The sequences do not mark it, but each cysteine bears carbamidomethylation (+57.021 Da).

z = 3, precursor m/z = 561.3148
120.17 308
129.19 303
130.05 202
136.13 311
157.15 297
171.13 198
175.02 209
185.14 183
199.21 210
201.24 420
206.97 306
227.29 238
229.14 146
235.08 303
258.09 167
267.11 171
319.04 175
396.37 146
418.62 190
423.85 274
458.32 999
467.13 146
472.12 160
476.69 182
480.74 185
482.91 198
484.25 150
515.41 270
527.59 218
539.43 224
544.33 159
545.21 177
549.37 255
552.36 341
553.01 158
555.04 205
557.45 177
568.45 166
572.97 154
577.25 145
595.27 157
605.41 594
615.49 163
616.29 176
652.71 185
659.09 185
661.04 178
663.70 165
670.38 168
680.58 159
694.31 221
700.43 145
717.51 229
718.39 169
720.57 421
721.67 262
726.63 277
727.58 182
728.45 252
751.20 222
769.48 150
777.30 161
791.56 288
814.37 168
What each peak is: y1 +R 175.02, y3++ +IL 201.24, y4 +G 458.32, y5 +F 605.41, y6 +D 720.57, y7 +A 791.56, b2 +YA 235.08, b11++ 539.43, y1-H2O 157.15, b5-H2O 515.41, a2 206.97, F immonium 120.17, Y immonium 136.13
Candidates: {"YALKGISGTADFGILR": 0.99}
Modified residues: none; Mass error: +1.6 ppm; Explained intensity: 34%; Cleavages seen: 7 of 15; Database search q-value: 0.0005; Measured neutral mass: 1680.923 Da; Residues the ladder does not order: Y1-A2, L3-T9

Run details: Taxonomy: Methylorubrum extorquens PA1. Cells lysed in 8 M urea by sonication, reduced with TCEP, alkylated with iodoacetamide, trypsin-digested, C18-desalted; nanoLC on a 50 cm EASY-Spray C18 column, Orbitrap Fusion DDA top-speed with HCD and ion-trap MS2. Conditions of this sample: strain: PA1; material: bacterial cells. Proteolysis: trypsin. Fragmentation was carried out by HCD, with Orbitrap Fusion as the instrument. MS2 resolution: low (0.5 m/z tolerance).